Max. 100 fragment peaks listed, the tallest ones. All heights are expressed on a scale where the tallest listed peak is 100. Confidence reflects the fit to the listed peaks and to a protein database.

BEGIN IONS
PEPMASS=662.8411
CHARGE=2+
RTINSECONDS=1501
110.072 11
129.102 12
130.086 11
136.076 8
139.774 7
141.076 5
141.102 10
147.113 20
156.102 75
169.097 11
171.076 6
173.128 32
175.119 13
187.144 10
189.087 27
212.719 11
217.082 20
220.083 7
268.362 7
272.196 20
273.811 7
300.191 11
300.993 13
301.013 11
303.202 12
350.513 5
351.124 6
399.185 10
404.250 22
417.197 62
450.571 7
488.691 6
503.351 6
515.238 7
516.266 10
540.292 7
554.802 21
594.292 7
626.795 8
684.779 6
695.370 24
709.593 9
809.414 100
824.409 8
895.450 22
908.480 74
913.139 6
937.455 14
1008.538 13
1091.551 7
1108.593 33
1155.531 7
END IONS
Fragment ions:
ion	m/z
y1 +K	147.113
y3 +GV	303.202
y4 +T	404.250
y6 +YQ	695.370
y7 +N	809.414
y8 +V	908.480
y9 +K[+72.0211]	1108.593
y9^2	554.802
b2 +SE	217.082
b3 +K[+72.0211]	417.197
b4 +V	516.266
y1-H2O	129.102
y1-NH3	130.086
b3-H2O	399.185
a2	189.087
int(K[+72.0211]V-CO)	272.196
int(K[+72.0211]V)	300.191
immonium Y	136.076
Proposed peptide: SEK[+72.0211]VNYQTGVK
ID confidence: good
PTMs: lactylation on K3; Order not fixed by the main ion series: S1-E2, Y6-Q7, G9-V10

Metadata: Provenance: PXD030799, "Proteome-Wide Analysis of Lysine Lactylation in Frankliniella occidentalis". The sample under study is from Frankliniella sp. BIOUG14947-G11. Sample conditions: material: whole insect; extract: anti-lactyllysine immunoaffinity enrichment. Protease: trypsin. The spectra come from Q Exactive HF, and fragmentation was by HCD.